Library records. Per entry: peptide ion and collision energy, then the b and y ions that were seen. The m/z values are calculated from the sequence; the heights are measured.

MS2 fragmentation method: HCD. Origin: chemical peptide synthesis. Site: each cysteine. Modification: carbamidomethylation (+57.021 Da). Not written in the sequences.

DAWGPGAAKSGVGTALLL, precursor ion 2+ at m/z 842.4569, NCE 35
Masse 132.102 Int. 8 [y1+]
Masse 187.071 Int. 14 [b2+]
Masse 245.186 Int. 72 [y2+]
Masse 358.270 Int. 4 [y3+]
Masse 373.151 Int. 43 [b3+]
Masse 430.172 Int. 100 [b4+]
Masse 499.738 Int. 2 [b11++]
Masse 527.225 Int. 5 [b5+]
Masse 549.272 Int. 4 [b12++]
Masse 577.783 Int. 4 [b13++]
Masse 628.307 Int. 18 [b14++]
Masse 655.283 Int. 23 [b7+]
Masse 663.826 Int. 9 [b15++]
Masse 720.367 Int. 2 [b16++]
Masse 726.321 Int. 14 [b8+]
Masse 854.416 Int. 4 [b9+]
Masse 941.448 Int. 8 [b10+]
Masse 958.593 Int. 4 [y10+]
Masse 998.469 Int. 12 [b11+]
Masse 1029.630 Int. 5 [y11+]
Masse 1097.537 Int. 17 [b12+]
Masse 1154.559 Int. 4 [b13+]
Masse 1254.742 Int. 10 [y14+]
Masse 1311.763 Int. 7 [y15+]
Masse 1326.644 Int. 21 [b15+]
Masse 1439.728 Int. 9 [b16+]

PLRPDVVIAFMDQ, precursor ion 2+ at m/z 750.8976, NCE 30
Masse 147.076 Int. 58 [y1+]
Masse 211.144 Int. 3 [b2+]
Masse 262.103 Int. 100 [y2+]
Masse 367.245 Int. 12 [b3+]
Masse 389.235 Int. 16 [b7++]
Masse 393.144 Int. 32 [y3+]
Masse 445.777 Int. 46 [b8++]
Masse 481.295 Int. 53 [b9++]
Masse 540.212 Int. 15 [y4+]
Masse 554.829 Int. 9 [b10++]
Masse 579.325 Int. 13 [b5+]
Masse 611.249 Int. 7 [y5+]
Masse 677.863 Int. 2 [b12++]
Masse 678.393 Int. 17 [b6+]
Masse 724.333 Int. 2 [y6+]
Masse 777.462 Int. 51 [b7+]
Masse 890.546 Int. 59 [b8+]
Masse 961.583 Int. 89 [b9+]
Masse 1108.651 Int. 58 [b10+]
Masse 1239.692 Int. 38 [b11+]
Masse 1290.651 Int. 1 [y11+]
Masse 1354.719 Int. 27 [b12+]

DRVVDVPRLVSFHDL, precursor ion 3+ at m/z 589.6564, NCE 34
Masse 132.102 Int. 5 [y1+]
Masse 247.129 Int. 9 [y2+]
Masse 272.135 Int. 3 [b2+]
Masse 371.204 Int. 1 [b3+]
Masse 384.188 Int. 10 [y3+]
Masse 469.264 Int. 8 [b8++]
Masse 470.272 Int. 6 [b4+]
Masse 525.806 Int. 2 [b9++]
Masse 531.256 Int. 1 [y4+]
Masse 542.301 Int. 2 [y9++]
Masse 575.341 Int. 4 [b10++]
Masse 585.299 Int. 52 [b5+]
Masse 591.835 Int. 13 [y10++]
Masse 618.288 Int. 2 [y5+]
Masse 618.857 Int. 28 [b11++]
Masse 649.349 Int. 2 [y11++]
Masse 684.367 Int. 8 [b6+]
Masse 692.391 Int. 100 [b12++]
Masse 698.883 Int. 2 [y12++]
Masse 717.357 Int. 1 [y6+]
Masse 748.417 Int. 1 [y13++]
Masse 760.920 Int. 12 [b13++]
Masse 818.434 Int. 3 [b14++]

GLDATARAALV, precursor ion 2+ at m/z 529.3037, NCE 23
Masse 118.086 Int. 26 [y1+]
Masse 171.113 Int. 30 [b2+]
Masse 231.170 Int. 41 [y2+]
Masse 286.140 Int. 34 [b3+]
Masse 357.177 Int. 18 [b4+]
Masse 373.245 Int. 2 [y4+]
Masse 378.704 Int. 6 [b8++]
Masse 414.222 Int. 35 [b9++]
Masse 444.251 Int. 3 [y9++]
Masse 458.225 Int. 9 [b5+]
Masse 470.764 Int. 39 [b10++]
Masse 529.346 Int. 18 [y5+]
Masse 600.383 Int. 36 [y6+]
Masse 685.363 Int. 8 [b7+]
Masse 701.430 Int. 58 [y7+]
Masse 756.400 Int. 12 [b8+]
Masse 772.468 Int. 32 [y8+]
Masse 827.437 Int. 100 [b9+]
Masse 887.495 Int. 76 [y9+]
Masse 940.521 Int. 57 [b10+]

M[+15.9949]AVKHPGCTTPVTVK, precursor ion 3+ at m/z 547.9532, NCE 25
Masse 147.113 Int. 6 [y1+]
Masse 219.080 Int. 5 [b2+]
Masse 246.181 Int. 2 [y2+]
Masse 272.179 Int. 1 [y5++]
Masse 318.148 Int. 5 [b3+]
Masse 340.681 Int. 1 [b6++]
Masse 347.229 Int. 3 [y3+]
Masse 369.192 Int. 6 [b7++]
Masse 446.243 Int. 2 [b4+]
Masse 449.207 Int. 4 [b8++]
Masse 453.242 Int. 2 [y8++]
Masse 499.731 Int. 2 [b9++]
Masse 530.279 Int. 100 [y10++]
Masse 543.350 Int. 9 [y5+]
Masse 550.255 Int. 5 [b10++]
Masse 583.302 Int. 16 [b5+]
Masse 598.808 Int. 3 [y11++]
Masse 644.398 Int. 3 [y6+]
Masse 648.315 Int. 4 [b12++]
Masse 662.856 Int. 9 [y12++]
Masse 698.839 Int. 5 [b13++]
Masse 712.390 Int. 15 [y13++]
Masse 745.445 Int. 4 [y7+]
Masse 747.909 Int. 7 [y14++]
Masse 905.476 Int. 6 [y8+]
Masse 962.498 Int. 4 [y9+]
Masse 1059.550 Int. 3 [y10+]

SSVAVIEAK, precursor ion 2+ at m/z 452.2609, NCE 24
Masse 147.113 Int. 13 [y1+]
Masse 175.071 Int. 30 [b2+]
Masse 218.150 Int. 10 [y2+]
Masse 274.140 Int. 11 [b3+]
Masse 345.177 Int. 11 [b4+]
Masse 347.193 Int. 8 [y3+]
Masse 365.229 Int. 16 [y7++]
Masse 444.245 Int. 10 [b5+]
Masse 460.277 Int. 22 [y4+]
Masse 559.345 Int. 37 [y5+]
Masse 630.382 Int. 100 [y6+]
Masse 729.451 Int. 40 [y7+]
Masse 816.483 Int. 3 [y8+]

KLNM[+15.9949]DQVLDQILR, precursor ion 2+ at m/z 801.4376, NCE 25
Masse 175.119 Int. 42 [y1+]
Masse 242.186 Int. 14 [b2+]
Masse 288.203 Int. 15 [y2+]
Masse 356.229 Int. 9 [b3+]
Masse 401.287 Int. 10 [y3+]
Masse 503.265 Int. 6 [b4+]
Masse 529.346 Int. 100 [y4+]
Masse 601.298 Int. 2 [b10++]
Masse 618.292 Int. 46 [b5+]
Masse 623.827 Int. 2 [y10++]
Masse 644.373 Int. 33 [y5+]
Masse 657.840 Int. 3 [b11++]
Masse 680.848 Int. 36 [y11++]
Masse 737.390 Int. 33 [y12++]
Masse 746.350 Int. 9 [b6+]
Masse 757.457 Int. 52 [y6+]
Masse 845.419 Int. 18 [b7+]
Masse 856.525 Int. 24 [y7+]
Masse 958.503 Int. 12 [b8+]
Masse 984.584 Int. 52 [y8+]
Masse 1073.530 Int. 60 [b9+]
Masse 1099.611 Int. 30 [y9+]
Masse 1201.588 Int. 6 [b10+]
Masse 1246.646 Int. 10 [y10+]
Masse 1314.672 Int. 6 [b11+]
Masse 1360.689 Int. 24 [y11+]
Masse 1427.756 Int. 10 [b12+]
Masse 1473.773 Int. 14 [y12+]